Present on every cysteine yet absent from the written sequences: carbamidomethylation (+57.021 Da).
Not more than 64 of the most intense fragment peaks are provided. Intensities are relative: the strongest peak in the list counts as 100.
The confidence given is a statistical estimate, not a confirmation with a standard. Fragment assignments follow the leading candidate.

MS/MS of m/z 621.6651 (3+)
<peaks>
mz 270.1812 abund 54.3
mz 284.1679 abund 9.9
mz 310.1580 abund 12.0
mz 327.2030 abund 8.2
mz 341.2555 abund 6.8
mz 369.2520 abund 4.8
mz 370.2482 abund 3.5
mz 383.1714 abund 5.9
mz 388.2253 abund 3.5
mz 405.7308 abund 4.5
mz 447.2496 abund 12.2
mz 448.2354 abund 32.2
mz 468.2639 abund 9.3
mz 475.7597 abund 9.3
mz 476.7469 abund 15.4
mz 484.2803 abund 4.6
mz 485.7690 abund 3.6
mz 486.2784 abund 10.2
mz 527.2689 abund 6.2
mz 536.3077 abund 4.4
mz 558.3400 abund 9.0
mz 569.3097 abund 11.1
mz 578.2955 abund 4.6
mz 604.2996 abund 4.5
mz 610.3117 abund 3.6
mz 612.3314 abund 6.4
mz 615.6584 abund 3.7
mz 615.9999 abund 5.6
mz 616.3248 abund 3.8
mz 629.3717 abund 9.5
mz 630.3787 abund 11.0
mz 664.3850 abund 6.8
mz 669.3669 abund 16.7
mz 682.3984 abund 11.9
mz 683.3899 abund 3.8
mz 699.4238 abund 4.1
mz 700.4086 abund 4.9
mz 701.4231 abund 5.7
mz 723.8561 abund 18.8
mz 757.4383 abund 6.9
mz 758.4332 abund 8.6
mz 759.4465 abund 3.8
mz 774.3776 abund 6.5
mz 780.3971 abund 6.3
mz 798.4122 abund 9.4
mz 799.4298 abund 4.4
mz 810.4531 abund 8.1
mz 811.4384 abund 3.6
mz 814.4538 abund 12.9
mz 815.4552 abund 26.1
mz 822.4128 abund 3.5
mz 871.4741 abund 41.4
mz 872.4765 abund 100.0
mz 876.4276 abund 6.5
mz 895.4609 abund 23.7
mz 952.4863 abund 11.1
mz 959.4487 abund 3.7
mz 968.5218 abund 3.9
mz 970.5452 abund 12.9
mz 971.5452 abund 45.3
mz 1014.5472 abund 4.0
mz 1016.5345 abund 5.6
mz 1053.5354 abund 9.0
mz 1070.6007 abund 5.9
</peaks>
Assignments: 284.1679 [y2 +HK]; 484.2803 [y4 +TV]; 669.3669 [y6 +GQ]; 798.4122 [y7 +E]; 895.4609 [y8 +P]; 448.2354 [y8(2+)]; 952.4863 [y9 +G]; 476.7469 [y9(2+)]; 1053.5354 [y10 +T]; 527.2689 [y10(2+)]; 468.2639 [b2 +LK(+226.08)]; 569.3097 [b3 +T]; 682.3984 [b4 +I]; 810.4531 [b5 +Q]; 405.7308 [b5(2+)]; 968.5218 [b7 +TG]; 780.3971 [y7-18]; 664.3850 [b4-18]; 447.2496 [b6-18(2+)]; 475.7597 [b7-18(2+)]; 615.6584 [parent-18(3+)]
Peptide: LK(+226.08)TIQTGPEGQTVHK
Confidence: 75%
Next best: nothing close
Observed mass: 1861.973 Da

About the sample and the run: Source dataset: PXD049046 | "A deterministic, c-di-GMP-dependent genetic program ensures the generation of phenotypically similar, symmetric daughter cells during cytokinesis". The sample was taken from Myxococcus xanthus. Conditions of this sample: material: cells; treatment: biotin 100 µM and cephalexin 35 µg/ml; time: 4 h; medium: 1% CTT liquid medium; extract: streptavidin enrichment of biotinylated proteins, on-bead tryptic digest. The protein sample was treated with trypsin for digestion. Instrument: Orbitrap Exploris 480 (fragmentation by HCD).